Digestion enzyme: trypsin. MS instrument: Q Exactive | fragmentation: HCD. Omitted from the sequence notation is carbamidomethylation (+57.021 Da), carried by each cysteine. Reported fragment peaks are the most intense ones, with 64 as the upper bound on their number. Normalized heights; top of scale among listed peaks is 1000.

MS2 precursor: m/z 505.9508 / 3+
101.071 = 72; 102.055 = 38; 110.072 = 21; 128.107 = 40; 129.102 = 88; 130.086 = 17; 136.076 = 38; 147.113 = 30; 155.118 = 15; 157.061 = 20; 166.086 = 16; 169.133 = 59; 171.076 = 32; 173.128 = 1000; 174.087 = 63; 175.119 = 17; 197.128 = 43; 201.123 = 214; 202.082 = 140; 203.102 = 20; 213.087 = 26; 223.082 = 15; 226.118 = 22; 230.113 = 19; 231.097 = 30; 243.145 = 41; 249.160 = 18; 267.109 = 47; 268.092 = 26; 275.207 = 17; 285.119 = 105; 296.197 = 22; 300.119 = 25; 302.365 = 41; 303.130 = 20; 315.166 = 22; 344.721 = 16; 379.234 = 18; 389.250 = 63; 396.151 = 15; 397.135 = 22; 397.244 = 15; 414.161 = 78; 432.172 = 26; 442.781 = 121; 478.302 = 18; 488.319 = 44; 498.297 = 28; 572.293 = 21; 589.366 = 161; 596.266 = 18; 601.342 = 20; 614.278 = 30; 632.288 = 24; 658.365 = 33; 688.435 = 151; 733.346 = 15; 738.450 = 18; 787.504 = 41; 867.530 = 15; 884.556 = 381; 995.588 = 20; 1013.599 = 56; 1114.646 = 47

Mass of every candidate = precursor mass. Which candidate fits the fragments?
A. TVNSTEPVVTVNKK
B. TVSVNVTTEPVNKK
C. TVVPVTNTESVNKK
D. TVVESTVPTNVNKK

TVNSTEPVVTVNKK, option A. In terms of matched b and y ions, the counts are 17 for A, 6 for B, 7 for C and 6 for D.

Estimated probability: 0.99
Marked peaks:
* 102.055 = immonium E
* 129.102 = y1-H2O
* 130.086 = y1-NH3
* 147.113 = y1
* 169.133 = PV-CO internal
* 173.128 = a2
* 174.087 = NS-CO internal
* 197.128 = PV internal
* 201.123 = b2
* 202.082 = NS internal
* 203.102 = TE-CO internal
* 213.087 = TE-H2O internal
* 231.097 = TE internal
* 243.145 = NK internal
* 275.207 = y2
* 285.119 = NST-H2O internal
* 296.197 = PVV internal
* 303.130 = NST internal
* 315.166 = b3
* 344.721 = y6²⁺
* 389.250 = y3
* 397.244 = PVVT internal
* 432.172 = NSTE internal
* 442.781 = y8²⁺
* 488.319 = y4
* 498.297 = y9-H2O²⁺
* 589.366 = y5
* 601.342 = y11²⁺
* 614.278 = b6-H2O
* 632.288 = b6
* 658.365 = y12²⁺
* 688.435 = y6
* 787.504 = y7
* 867.530 = y8-NH3
* 884.556 = y8
* 995.588 = y9-H2O
* 1013.599 = y9
* 1114.646 = y10